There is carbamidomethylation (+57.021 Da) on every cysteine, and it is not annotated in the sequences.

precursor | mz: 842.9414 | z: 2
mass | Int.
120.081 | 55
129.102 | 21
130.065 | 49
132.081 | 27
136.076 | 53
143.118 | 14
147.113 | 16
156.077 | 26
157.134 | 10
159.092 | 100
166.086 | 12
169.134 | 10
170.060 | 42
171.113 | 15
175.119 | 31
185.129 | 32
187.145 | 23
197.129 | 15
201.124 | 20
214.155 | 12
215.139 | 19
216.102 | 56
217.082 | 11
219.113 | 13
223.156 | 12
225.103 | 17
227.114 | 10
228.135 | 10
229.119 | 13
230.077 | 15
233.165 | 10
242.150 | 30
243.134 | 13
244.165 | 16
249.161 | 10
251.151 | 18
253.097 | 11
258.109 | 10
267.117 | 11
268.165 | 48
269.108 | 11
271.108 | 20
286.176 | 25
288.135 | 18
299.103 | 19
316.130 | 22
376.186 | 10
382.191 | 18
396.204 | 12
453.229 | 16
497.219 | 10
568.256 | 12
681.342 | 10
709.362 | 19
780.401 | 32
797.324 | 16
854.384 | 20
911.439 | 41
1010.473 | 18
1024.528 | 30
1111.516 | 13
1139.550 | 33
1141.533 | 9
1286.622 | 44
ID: IATIFDLMASQYGVR
Probability: 0.99
Close rivals: n/a
PTMs: none | Mass error: +1.7 ppm | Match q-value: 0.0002 | Measured neutral mass: 1683.868 Da
Peak identities: 120.081 imm. F; 136.076 imm. Y; 157.134 a2; 175.119 y1; 185.129 b2; 268.165 b3-H2O; 286.176 b3; 376.186 int IFD; 382.191 y7-NH3^2; 709.362 y6; 780.401 y7; 911.439 y8; 1024.528 y9; 1139.550 y10; 1286.622 y11

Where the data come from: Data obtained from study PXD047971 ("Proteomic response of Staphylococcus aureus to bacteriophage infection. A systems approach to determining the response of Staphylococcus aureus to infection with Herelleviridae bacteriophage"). The material is from Staphylococcus aureus. The study asks how a phage-resistant clinical Staphylococcus aureus strain of sequence type 239 responds to infection with a Herelleviridae phage. Exponential cultures were either infected with phage vB_SauM-515A1 at MOI 10 or left uninfected for 30 min, in three biological replicates, and analysed by proteomics alongside transcriptomics. Cells were lysed with lysostaphin and deoxycholate, reduced with TCEP, alkylated with chloroacetamide, precipitated with chloroform-methanol, digested with trypsin and desalted on C18. Analysis was by nanoLC reversed-phase C18 on a Q Exactive HF-X with nano-ESI. Recorded for this sample: strain: SA191REV (sequence type 239); material: cells; medium: LB. Enzymatic digestion was performed using trypsin.